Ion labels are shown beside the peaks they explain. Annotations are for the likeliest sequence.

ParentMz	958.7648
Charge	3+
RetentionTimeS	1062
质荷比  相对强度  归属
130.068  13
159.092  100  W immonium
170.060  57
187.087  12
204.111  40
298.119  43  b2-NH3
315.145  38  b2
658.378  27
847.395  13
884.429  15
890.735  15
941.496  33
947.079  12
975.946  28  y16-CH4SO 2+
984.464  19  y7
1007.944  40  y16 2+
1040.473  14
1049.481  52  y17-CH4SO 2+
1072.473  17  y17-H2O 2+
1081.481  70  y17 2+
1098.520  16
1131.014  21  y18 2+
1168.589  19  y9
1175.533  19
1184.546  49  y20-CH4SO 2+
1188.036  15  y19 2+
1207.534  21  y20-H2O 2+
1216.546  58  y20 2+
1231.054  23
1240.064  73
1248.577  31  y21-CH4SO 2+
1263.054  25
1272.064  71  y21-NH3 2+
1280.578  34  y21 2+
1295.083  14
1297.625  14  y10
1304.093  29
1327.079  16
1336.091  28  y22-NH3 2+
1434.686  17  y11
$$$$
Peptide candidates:
* WQQGNVFSC[Carbamidomethyl]SVM[Oxidation]HEALHNH[Carbamidomethyl]YTQK (low)
* WQQGNVFSC[Carbamidomethyl]SVM[Oxidation]HEALH[Carbamidomethyl]NHYTQK (very low)
Observed mass: 2873.273 Da

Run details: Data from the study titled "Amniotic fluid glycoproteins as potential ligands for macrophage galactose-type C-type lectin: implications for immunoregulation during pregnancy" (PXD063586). The material is from Homo sapiens. Recorded for this sample: material: amniotic fluid. Digestion enzyme: trypsin. MS used: Orbitrap Exploris 480.